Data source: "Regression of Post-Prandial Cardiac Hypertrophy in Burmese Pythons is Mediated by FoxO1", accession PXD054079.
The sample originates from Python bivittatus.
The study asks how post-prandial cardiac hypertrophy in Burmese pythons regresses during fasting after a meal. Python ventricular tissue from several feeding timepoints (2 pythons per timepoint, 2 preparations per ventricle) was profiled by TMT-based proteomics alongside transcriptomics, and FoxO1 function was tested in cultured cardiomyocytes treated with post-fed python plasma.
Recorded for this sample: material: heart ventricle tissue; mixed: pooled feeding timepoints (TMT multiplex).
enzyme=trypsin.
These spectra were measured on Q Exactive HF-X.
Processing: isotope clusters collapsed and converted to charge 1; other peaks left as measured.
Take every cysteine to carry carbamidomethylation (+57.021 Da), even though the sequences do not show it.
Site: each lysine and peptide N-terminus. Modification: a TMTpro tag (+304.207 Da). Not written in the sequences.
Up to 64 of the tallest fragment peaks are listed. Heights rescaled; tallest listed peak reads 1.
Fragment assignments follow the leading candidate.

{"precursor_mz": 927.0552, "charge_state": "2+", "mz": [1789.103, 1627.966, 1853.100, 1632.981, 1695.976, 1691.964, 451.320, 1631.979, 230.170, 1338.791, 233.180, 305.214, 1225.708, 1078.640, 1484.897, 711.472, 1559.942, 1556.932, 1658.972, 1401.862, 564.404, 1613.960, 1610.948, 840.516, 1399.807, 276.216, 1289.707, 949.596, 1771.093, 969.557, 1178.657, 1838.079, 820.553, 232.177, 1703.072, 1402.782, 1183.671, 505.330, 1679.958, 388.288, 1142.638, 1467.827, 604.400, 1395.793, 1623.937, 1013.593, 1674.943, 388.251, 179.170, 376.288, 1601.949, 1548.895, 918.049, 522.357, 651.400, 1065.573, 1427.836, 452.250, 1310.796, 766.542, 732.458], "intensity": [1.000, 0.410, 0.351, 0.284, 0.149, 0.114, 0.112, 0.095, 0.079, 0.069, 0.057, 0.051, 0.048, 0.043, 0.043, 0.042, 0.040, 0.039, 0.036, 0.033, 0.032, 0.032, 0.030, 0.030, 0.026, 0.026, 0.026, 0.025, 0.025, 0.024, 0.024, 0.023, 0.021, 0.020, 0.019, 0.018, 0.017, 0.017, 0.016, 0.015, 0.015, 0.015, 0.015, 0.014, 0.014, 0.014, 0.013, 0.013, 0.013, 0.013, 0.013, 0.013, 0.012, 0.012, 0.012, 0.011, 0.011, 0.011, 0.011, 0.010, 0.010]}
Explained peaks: 451.320 -> y1+ +K; 564.404 -> y2+ +L; 711.472 -> y3+ +F; 840.516 -> y4+ +E; 969.557 -> y5+ +E; 1401.862 -> y6+ +K; 452.250 -> b1+ +M(ox); 1013.593 -> b3+ +KE; 1142.638 -> b4+ +E; 1289.707 -> b5+ +F; 1402.782 -> b6+ +L; 820.553 -> b2-CH4SO+; 949.596 -> b3-CH4SO+; 1078.640 -> b4-CH4SO+; 1225.708 -> b5-CH4SO+; 1338.791 -> b6-CH4SO+; 918.049 -> p-H2O++; 1853.100 -> p+; 305.214 -> tag ion
ID: M(ox)KEEFLK
Match confidence: good, 90%
Mods: oxidation on M1 | Molecular formula: C66[13C]21H144N12[15N]6O22S | Mass error: +0.5 ppm | Matched intensity: 25% | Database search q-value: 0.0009 | Taxon: Python bivittatus | Termini: one end was not made by the enzyme